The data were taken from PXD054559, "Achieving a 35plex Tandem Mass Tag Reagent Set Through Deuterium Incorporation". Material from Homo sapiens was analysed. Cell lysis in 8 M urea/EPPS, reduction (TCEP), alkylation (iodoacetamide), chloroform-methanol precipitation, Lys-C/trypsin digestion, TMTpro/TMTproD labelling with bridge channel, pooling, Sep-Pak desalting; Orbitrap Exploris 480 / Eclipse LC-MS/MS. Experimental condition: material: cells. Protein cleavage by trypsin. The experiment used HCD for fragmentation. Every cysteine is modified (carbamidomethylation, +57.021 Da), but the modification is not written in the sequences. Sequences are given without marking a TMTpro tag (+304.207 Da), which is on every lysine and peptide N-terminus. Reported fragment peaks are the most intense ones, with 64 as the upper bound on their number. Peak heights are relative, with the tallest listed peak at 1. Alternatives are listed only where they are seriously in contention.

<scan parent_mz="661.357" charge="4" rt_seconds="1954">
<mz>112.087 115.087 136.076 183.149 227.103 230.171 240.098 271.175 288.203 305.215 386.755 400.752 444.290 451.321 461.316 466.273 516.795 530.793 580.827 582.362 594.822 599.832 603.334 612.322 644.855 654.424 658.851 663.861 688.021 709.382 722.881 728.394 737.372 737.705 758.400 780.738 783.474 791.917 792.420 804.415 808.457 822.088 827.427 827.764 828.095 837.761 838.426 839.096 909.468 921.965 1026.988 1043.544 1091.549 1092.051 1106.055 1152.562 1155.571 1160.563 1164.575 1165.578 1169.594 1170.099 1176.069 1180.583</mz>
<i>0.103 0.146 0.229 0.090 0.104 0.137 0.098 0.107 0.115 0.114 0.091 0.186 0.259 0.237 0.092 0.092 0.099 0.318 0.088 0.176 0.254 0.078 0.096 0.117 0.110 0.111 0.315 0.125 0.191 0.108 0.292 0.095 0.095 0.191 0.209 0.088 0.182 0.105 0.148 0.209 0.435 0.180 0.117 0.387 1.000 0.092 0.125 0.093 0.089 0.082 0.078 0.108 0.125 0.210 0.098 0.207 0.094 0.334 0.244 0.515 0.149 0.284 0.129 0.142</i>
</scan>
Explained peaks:
- 451.321: y1 +K
- 582.362: y2 +M
- 808.457: y4 +PE
- 599.832: y7^2 +AYR
- 663.861: y8^2 +Q
- 791.917: y10^2 +QQ
- 921.965: y12^2 +ME
- 1091.549: y15^2 +PLE
- 461.316: b1 +R
- 400.752: b4^2 +PLE
- 466.273: b5^2 +M
- 530.793: b6^2 +E
- 594.822: b7^2 +Q
- 658.851: b8^2 +Q
- 722.881: b9^2 +Q
- 758.400: b10^2 +A
- 612.322: b12^3 +YR
- 271.175: b2-NH3^2
- 654.424: b3-NH3
- 783.474: b4-NH3
- 1043.544: b6-NH3
- 909.468: b12-NH3^2
- 112.087: imm(R-NH3)
- 136.076: imm(Y)
- 305.215: tag ion
- 792.420: y10^2 isotope
- 1092.051: y15^2 isotope
Best candidate: RPLEMEQQQAYRPEMK
Estimated confidence: confident, 99%
Other candidates: none in contention
PTMs: only the fixed ones
Backbone bonds with an ion: 11 of 15
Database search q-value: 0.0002
From protein: Heterogeneous nuclear ribonucleoprotein U-like protein 1 (HNRNPUL1, Q9BUJ2)
Residues: 127-142
Protein's organism: Homo sapiens
Precursor neutral mass: 2641.399 Da
Order taken from the database: P2-E4, Y11-R12, P13-E14